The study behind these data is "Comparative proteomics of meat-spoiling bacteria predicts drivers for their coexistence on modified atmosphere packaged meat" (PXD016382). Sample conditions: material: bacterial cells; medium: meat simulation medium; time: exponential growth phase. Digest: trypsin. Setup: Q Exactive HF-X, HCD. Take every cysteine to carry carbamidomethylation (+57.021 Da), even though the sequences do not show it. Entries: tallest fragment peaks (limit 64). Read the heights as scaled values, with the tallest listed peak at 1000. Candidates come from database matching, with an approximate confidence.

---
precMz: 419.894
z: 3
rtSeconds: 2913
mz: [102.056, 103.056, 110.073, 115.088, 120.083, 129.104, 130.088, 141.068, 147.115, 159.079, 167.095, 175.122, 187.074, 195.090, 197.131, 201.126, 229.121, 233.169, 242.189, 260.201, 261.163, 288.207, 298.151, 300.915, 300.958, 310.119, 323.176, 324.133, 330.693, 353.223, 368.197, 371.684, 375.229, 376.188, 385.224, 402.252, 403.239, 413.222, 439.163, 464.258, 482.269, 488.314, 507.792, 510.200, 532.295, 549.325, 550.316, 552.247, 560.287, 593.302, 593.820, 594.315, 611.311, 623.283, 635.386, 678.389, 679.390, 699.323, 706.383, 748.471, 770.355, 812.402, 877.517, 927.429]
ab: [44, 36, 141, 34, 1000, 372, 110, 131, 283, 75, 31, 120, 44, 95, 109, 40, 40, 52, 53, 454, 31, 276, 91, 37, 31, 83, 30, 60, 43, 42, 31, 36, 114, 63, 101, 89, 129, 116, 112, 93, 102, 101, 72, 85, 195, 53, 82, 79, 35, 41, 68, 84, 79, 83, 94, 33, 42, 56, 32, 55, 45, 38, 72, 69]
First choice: ADGHEIFLDLK
How sure: 0.99
Also possible: none close
Modified residues: none
Elemental formula: C57H88N14O18
Monoisotopic mass: 1256.6401 Da
Cleavages seen: 10 of 10
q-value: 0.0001
Source protein: Orotidine 5'-phosphate decarboxylase (pyrF, A0A2X0SGG8)
Species: Brochothrix thermosphacta
Observed mass: 1256.660 Da
Residues the ladder does not order: none
Annotation: y1+ = 147.12, y2+ = 260.20, y3+ = 375.23, y4+ = 488.31, y5+ = 635.39, y6+ = 748.47, y7+ = 877.52, y8++ = 507.79, y10++ = 593.82, b2+ = 187.07, b5+ = 510.20, b6+ = 623.28, b7+ = 770.36, y1-H2O+ = 129.10, y1-NH3+ = 130.09, y2-H2O+ = 242.19, a2+ = 159.08, int. GH-CO = 167.10, int. GH = 195.09, int. LD-CO = 201.13, int. LD = 229.12, int. IF-CO = 233.17, int. IF = 261.16, int. DGH = 310.12, int. GHE = 324.13, int. DGHE = 439.16, E immonium = 102.06, H immonium = 110.07, F immonium = 120.08